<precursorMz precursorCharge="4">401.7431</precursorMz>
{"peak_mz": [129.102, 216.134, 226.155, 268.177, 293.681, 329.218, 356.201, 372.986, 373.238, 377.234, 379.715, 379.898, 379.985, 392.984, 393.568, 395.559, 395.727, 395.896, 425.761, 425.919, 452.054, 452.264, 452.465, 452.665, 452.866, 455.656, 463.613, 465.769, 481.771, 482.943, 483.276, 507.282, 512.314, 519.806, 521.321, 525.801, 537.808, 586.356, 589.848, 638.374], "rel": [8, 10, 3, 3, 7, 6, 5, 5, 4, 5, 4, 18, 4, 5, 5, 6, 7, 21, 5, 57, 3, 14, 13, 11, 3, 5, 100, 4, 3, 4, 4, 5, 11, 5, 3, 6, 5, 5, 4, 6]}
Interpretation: SKIPKAQPPAPKKVD [confident]
Mods: none | Chemical formula: C73H126N20O20 | Share of listed intensity explained: 57% | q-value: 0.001 | Observed mass: 1602.943 Da
Marked peaks:
ion	m/z
b(2)	216.134
int(PK)	226.155
y(5)^2+	293.681
b(3)	329.218
b(7)^2+	377.234
y(14)^4+	379.985
y(11)^3+	393.568
b(8)^2+	425.761
y(12)^3+	425.919
y(13)^3+	463.613
b(9)-17^2+	465.769
y(9)-17^2+	481.771
y(10)^2+	525.801
y(5)	586.356
y(11)^2+	589.848
y(12)^2+	638.374

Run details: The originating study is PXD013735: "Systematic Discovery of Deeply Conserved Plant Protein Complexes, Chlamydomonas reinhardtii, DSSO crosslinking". Taxon: Chlamydomonas reinhardtii. Recorded for this sample: run type: fraction series; strain: UTEX 90; material: whole-cell native extract; treatment: DSSO crosslinking (0.5 mM, 1 hour); extract: size exclusion chromatography fraction of native extract; fraction: SEC fraction 15. Digestion: chymotrypsin. Acquisition details: instrument Orbitrap Fusion Lumos, fragmentation CID.